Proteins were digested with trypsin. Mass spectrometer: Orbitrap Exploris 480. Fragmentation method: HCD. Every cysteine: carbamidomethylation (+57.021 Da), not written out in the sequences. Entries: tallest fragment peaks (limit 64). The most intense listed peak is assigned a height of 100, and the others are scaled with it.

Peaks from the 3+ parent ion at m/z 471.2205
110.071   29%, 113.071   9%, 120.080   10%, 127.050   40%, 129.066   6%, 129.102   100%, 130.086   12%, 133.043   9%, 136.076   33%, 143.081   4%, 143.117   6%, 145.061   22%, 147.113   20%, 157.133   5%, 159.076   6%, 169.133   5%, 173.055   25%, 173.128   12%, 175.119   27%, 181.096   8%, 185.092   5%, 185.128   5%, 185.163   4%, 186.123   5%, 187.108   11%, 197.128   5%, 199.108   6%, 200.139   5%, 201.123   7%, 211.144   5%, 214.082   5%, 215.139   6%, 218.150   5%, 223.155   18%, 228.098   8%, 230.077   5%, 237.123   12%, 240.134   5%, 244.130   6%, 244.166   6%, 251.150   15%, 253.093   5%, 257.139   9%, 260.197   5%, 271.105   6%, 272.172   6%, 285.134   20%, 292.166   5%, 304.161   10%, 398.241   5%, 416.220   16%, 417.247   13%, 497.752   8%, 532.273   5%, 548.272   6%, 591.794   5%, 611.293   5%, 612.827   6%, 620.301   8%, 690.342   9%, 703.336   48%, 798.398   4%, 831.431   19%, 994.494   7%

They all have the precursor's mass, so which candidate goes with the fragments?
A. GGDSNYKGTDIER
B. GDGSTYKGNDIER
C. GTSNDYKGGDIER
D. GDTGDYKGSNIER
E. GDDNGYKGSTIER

GDGSTYKGNDIER, listed as B. How many b and y ions does each candidate match? 8 for A, 14 for B, 5 for C, 5 for D and 5 for E.

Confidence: confident
Peak labels:
  136.08 imm Y
  145.06 a2
  173.06 b2
  175.12 y1
  230.08 b3
  304.16 y2
  416.22 y7++
  417.25 y3
  497.75 y8++
  532.27 y4
  548.27 y9++
  591.79 y10++
  611.29 y11-H2O++
  620.30 y11++
  703.34 y6
  831.43 y7
  994.49 y8